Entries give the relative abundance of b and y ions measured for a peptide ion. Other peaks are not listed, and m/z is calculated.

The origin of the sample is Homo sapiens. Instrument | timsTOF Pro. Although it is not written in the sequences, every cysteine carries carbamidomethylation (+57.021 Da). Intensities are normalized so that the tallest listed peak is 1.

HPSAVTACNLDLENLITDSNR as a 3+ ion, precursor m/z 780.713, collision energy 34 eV
376.19 [0.52] <y3>
393.19 [0.65] <b4>
469.71 [0.32] <b9^2+>
491.22 [0.69] <y4>
526.25 [0.75] <b10^2+>
583.77 [0.92] <b11^2+>
592.27 [0.81] <y5>
593.30 [0.41] <b6>
664.34 [0.58] <b7>
704.83 [0.77] <b13^2+>
705.35 [1.00] <y6>
818.44 [0.45] <y7>
824.37 [0.75] <b8>
924.94 [0.61] <y16^2+>
932.48 [0.53] <y8>
938.41 [0.45] <b9>
1061.52 [0.32] <y9>
1166.53 [0.22] <b11>
1289.63 [0.42] <y11>

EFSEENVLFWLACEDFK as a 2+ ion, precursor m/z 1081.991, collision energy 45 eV
294.18 [0.82] <y2>
493.19 [0.87] <b4>
538.25 [1.00] <y4>
622.24 [0.58] <b5>
698.28 [0.62] <y5>
736.28 [0.64] <b6>
769.32 [0.56] <y6>
835.35 [0.67] <b7>
882.40 [0.69] <y7>
948.43 [0.79] <b8>
1068.48 [0.32] <y8>
1215.55 [0.57] <y9>
1328.63 [0.40] <y10>
1394.66 [0.76] <b11>
1427.70 [0.44] <y11>

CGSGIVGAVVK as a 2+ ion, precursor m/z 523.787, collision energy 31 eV
246.18 [0.46] <y2>
305.09 [0.66] <b3>
345.25 [0.74] <y3>
473.31 [0.55] <y5>
475.20 [0.79] <b5>
572.38 [0.51] <y6>
685.46 [0.39] <y7>
702.32 [0.78] <b8>
742.48 [0.49] <y8>
829.51 [0.57] <y9>
886.54 [1.00] <y10>

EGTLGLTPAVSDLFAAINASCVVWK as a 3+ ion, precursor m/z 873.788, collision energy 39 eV
333.19 [0.54] <y2>
432.26 [0.31] <y3>
458.22 [0.34] <b5>
531.33 [0.64] <y4>
571.31 [0.64] <b6>
574.30 [0.64] <y10^2+>
672.36 [0.50] <b7>
778.39 [1.00] <y6>
840.45 [0.35] <b9>
849.43 [0.51] <y7>
939.51 [0.07] <b10>
963.47 [0.93] <y8>
974.50 [0.49] <y18^2+>
1076.56 [0.09] <y9>
1141.57 [0.49] <b12>
1147.59 [0.62] <y10>
1218.63 [0.39] <y11>
1254.66 [0.22] <b13>
1401.73 [0.57] <b14>

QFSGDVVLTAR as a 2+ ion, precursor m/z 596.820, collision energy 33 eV
460.29 [0.38] <y4>
559.36 [0.25] <y5>
658.42 [0.89] <y6>
773.45 [0.74] <y7>
830.47 [0.82] <y8>
917.51 [1.00] <y9>
947.48 [0.85] <b9>
1064.57 [0.53] <y10>

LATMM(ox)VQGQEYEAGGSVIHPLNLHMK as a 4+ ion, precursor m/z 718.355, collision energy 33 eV
673.37 [1.00] <y12^2+>
701.88 [0.92] <y13^2+>
737.40 [0.66] <y14^2+>
791.38 [0.90] <b7>
848.40 [0.09] <b8>
852.48 [0.50] <y7>
976.46 [0.22] <b9>
1102.62 [0.50] <y9>

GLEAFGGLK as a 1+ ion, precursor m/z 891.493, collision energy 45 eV
300.16 [0.98] <b3>
374.24 [0.67] <y4>
518.26 [0.88] <b5>
521.31 [1.00] <y5>
592.35 [0.99] <y6>
632.30 [0.64] <b7>
745.39 [0.45] <b8>

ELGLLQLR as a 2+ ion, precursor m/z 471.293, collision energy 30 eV
288.20 [0.69] <y2>
416.26 [0.98] <y3>
529.35 [0.49] <y4>
642.43 [1.00] <y5>
699.45 [0.52] <y6>
812.54 [0.75] <y7>

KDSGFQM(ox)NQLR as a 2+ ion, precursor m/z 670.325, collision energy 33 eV
530.30 [0.66] <y4>
677.34 [0.08] <y5>
805.40 [0.58] <y6>
810.35 [1.00] <b7>
1009.49 [0.72] <y8>
1096.52 [0.29] <y9>
1211.55 [0.57] <y10>

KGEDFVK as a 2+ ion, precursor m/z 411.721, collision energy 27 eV
246.18 [0.38] <y2>
315.17 [0.27] <b3>
393.25 [0.28] <y3>
430.19 [0.43] <b4>
508.28 [0.44] <y4>
577.26 [0.59] <b5>
637.32 [0.25] <y5>
676.33 [0.15] <b6>
694.34 [1.00] <y6>

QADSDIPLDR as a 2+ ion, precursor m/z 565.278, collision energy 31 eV
500.28 [0.67] <y4>
613.37 [1.00] <y5>
728.39 [0.61] <y6>
815.43 [0.43] <y7>
840.41 [0.97] <b8>
930.45 [0.86] <y8>
1001.49 [0.42] <y9>

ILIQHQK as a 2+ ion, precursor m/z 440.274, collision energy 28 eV
275.17 [0.08] <y2>
412.23 [0.80] <y3>
540.29 [0.48] <y4>
653.37 [1.00] <y5>
766.46 [0.75] <y6>

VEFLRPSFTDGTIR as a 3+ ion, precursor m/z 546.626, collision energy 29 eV
376.19 [0.87] <b3>
446.27 [0.63] <y4>
561.30 [0.54] <y5>
575.30 [0.80] <y10^2+>
631.85 [0.78] <y11^2+>
662.35 [0.51] <y6>
705.38 [0.90] <y12^2+>
769.90 [1.00] <y13^2+>
809.42 [0.62] <y7>
829.46 [0.37] <b7>
896.45 [0.40] <y8>
993.50 [0.78] <y9>